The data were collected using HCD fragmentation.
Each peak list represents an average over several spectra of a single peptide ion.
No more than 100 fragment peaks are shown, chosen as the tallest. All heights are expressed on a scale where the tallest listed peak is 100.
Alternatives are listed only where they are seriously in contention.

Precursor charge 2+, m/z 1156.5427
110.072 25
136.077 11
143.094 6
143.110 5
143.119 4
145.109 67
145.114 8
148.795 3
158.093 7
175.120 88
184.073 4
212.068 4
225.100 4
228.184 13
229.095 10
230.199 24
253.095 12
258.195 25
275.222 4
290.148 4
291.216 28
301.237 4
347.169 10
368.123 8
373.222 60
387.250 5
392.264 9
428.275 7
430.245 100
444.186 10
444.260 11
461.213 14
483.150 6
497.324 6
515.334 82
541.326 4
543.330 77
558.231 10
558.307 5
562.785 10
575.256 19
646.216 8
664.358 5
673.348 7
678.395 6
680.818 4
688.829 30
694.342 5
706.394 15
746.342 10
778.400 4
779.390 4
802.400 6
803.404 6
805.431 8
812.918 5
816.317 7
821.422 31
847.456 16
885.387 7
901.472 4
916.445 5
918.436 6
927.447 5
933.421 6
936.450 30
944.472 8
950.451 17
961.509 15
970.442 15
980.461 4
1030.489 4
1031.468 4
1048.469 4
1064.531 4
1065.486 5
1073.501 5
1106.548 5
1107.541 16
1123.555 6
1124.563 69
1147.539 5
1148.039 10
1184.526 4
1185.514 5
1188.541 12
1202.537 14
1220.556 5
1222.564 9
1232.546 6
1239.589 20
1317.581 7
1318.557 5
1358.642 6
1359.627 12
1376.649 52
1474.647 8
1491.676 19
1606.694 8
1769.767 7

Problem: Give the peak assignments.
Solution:
y1: 175.12
y2: 290.15
y3: 347.17
y4: 461.21
y5: 575.26
y6: 847.46
y8: 1124.56
y8++: 562.79
y9: 1239.59
y10: 1376.65
y10++: 688.83
y11: 1491.68
y11++: 746.34
y12: 1606.69
y13: 1769.77
y13++: 885.39
y15++: 970.44
b1: 258.20
b2: 373.22
b3: 430.25
b4: 543.33
b5: 706.39
b6: 821.42
b7: 936.45
b8: 1073.50
b9: 1188.54
y1-NH3: 158.09
y4-NH3: 444.19
y5-NH3: 558.23
y7-NH3: 944.47
y8-H2O: 1106.55
y8-NH3: 1107.54
y9-NH3: 1222.56
y10-H2O: 1358.64
y10-NH3: 1359.63
y11-NH3: 1474.65
y14-NH3++: 933.42
b6-H2O: 803.40
b7-H2O: 918.44
a1: 230.20
a4: 515.33
a5: 678.40
prec-H2O++: 1147.54
prec-NH3++: 1148.04
int. DH-CO: 225.10
int. NN: 229.10
int. DH: 253.10
int. DDH: 368.12
int. NK(itraq4): 387.25
int. DDHD: 483.15
int. K(itraq4)NNG: 558.31
int. YNK(itraq4)N: 664.36
immonium H: 110.07
immonium Y: 136.08
tag ion: 145.11

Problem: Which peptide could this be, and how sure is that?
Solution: (itraq4)-IDGIYDDHDYNK(itraq4)NNGDR, almost certain

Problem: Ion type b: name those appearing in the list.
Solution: b1, b2, b3, b4, b5, b6, b7, b8 and b9.

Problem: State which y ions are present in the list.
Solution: y1, y2, y3, y4, y5, y6, y8, y9, y10, y11, y12, y13 and y15.

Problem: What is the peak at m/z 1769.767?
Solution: m/z 1769.767 corresponds to y13, i.e. the last 13 residues (YDDHDYNKNNGDR), charge 1+.